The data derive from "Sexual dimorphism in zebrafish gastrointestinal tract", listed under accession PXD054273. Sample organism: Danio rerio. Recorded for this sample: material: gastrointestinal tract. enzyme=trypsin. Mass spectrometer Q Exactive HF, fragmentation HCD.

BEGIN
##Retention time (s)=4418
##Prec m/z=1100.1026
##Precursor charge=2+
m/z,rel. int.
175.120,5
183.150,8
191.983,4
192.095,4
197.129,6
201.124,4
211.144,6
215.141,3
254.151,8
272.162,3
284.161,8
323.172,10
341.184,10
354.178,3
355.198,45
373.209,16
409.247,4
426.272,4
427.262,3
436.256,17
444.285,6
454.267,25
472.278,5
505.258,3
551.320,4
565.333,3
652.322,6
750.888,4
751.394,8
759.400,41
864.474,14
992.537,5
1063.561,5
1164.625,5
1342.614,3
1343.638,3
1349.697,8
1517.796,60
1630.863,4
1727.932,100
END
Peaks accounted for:
* 175.12 = y1
* 505.26 = y4
* 652.32 = y5
* 751.39 = y6
* 864.47 = y7
* 992.54 = y8
* 1063.56 = y9
* 1164.63 = y10
* 1349.70 = y12
* 1517.80 = y14
* 759.40 = y14^2+
* 1630.86 = y15
* 1727.93 = y16
* 272.16 = b3
* 373.21 = b4
* 472.28 = b5
* 750.89 = y14-NH3^2+
* 254.15 = b3-H2O
* 355.20 = b4-H2O
* 454.27 = b5-H2O
* 551.32 = b6-H2O
* 444.29 = a5
* 183.15 = internal PI-CO
* 197.13 = internal VP
* 201.12 = internal SI
* 211.14 = internal PI
* 215.14 = internal IT
* 354.18 = internal PAGQ
* 436.26 = internal PIPAG
Matches: {"ASITVPIPAGQTAQIVFQAMR": 0.99}
Modifications: none | Molecular formula: C98H163N27O28S | Precursor mass error: +1.1 ppm | Bonds covered: 14 of 20 | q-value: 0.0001 | Organism: Danio rerio | Precursor neutral mass: 2198.191 Da